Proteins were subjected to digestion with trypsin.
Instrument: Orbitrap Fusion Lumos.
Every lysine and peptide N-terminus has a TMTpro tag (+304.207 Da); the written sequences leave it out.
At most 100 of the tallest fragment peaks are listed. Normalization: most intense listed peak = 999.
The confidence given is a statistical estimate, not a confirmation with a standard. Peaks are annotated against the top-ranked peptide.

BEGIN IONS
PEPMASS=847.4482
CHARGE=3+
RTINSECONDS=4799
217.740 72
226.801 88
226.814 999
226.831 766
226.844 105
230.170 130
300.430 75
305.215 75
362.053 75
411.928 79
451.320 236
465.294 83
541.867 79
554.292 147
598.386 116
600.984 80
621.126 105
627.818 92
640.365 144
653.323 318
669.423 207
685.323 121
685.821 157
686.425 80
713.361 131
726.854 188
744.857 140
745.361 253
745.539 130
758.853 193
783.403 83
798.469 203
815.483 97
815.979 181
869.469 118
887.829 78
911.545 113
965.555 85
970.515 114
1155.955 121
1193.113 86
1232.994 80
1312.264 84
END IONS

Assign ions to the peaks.
y1 +K at 451.320, y2 +F at 598.386, y3 +A at 669.423, y4 +E at 798.469, y5 +I at 911.545, b3 +ATY at 640.365, b5 +TQ at 869.469, b6 +T at 970.515, b7++ +H at 554.292, b8++ +M[Oxidation] at 627.818, b9++ +D at 685.323, b10++ +F at 758.853, intact tag at 305.215, b9++ isotope at 685.821

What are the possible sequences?
ATYTQTHM[Oxidation]DFIIEAFK 0.99

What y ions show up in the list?
y1, y2, y3, y4 and y5.